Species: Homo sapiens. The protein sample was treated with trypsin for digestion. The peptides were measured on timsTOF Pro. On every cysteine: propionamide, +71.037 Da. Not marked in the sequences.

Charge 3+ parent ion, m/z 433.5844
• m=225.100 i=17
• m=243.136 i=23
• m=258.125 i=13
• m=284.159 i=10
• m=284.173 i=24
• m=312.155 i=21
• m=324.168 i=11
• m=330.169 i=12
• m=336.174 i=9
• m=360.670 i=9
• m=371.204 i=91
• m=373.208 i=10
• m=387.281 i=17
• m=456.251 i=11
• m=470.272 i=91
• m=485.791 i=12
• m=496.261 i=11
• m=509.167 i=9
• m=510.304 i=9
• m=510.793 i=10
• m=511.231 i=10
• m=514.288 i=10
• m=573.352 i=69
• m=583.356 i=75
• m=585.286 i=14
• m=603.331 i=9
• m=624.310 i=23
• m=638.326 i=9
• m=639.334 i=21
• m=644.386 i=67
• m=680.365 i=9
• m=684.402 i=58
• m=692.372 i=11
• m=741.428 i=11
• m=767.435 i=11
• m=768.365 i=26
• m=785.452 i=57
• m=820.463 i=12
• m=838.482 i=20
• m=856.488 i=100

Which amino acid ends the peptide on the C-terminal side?
Lysine, K.

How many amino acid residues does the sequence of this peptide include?
Residue count: 12.

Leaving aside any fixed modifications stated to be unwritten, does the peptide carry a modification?
No, none.

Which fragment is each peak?
y(8) (856.488), y(4) (470.272), y(3) (371.204), y(5) (583.356), y(6) (684.402), y(7) (785.452), y(2) (284.173), b(2) (243.136), b(3)-H2O (312.155), y(8)-H2O (838.482), internal-SH (225.100), b(3) (330.169), y(7)-H2O (767.435), internal-VSH (324.168), internal-SIAT (373.208), b(5) (514.288)

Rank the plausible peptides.
  LESIATTLVSHK (high, 99%)